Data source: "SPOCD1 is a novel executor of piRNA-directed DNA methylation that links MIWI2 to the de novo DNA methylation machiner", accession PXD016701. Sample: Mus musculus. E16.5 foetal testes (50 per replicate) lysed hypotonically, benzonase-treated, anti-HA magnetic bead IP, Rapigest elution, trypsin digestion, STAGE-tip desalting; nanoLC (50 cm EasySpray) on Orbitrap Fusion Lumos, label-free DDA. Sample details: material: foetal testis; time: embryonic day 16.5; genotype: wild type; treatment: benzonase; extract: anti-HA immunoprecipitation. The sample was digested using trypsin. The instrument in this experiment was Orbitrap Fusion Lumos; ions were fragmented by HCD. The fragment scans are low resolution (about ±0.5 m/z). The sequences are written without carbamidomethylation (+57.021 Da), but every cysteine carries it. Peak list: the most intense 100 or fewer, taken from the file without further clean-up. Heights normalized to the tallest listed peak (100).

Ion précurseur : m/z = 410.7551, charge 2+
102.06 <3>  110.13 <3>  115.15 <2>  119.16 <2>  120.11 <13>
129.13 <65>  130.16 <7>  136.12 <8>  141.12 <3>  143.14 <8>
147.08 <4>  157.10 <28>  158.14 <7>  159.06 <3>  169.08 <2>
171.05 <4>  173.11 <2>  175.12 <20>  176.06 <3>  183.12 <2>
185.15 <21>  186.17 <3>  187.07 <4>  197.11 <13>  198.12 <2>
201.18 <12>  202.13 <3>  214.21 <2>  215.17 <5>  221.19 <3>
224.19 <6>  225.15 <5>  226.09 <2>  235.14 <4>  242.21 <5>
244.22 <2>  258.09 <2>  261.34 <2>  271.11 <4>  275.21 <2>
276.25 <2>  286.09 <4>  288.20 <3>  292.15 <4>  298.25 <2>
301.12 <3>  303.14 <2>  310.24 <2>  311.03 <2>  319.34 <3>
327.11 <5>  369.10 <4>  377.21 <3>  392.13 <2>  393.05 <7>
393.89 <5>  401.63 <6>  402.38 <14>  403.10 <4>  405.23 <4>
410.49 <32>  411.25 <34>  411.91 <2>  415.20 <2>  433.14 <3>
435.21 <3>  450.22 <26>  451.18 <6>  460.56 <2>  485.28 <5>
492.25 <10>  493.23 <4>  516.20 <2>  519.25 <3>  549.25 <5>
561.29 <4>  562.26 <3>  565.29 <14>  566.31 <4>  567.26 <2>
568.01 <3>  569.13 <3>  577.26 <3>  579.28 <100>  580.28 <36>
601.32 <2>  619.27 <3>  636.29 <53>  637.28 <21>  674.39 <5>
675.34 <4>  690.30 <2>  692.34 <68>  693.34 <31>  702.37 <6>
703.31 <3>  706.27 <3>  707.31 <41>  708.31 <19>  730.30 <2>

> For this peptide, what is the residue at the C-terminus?
Arginine (R).

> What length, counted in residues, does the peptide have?
Its length is 7 residues.

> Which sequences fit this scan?
KLSGFLR
Confidence: very high, 99%

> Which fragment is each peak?
120.11 imm F; 157.10 y1-18; 175.12 y1; 214.21 a2; 224.19 b2-18; 242.21 b2; 288.20 y2; 435.21 y3; 492.25 y4; 493.23 y4 M+1; 516.20 b5-17; 561.29 y5-18; 579.28 y5; 580.28 y5 M+1; 674.39 y6-18; 692.34 y6; 693.34 y6 M+1

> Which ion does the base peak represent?
The ion observed at m/z 579.28 is y5. It represents the last 5 residues (SGFLR), charge 1+.

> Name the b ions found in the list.
b2.

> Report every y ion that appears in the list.
y1, y2, y3, y4, y5 and y6.

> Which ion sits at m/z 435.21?
Ion y3 is the peak at m/z 435.21: the last 3 residues (FLR), charge 1+.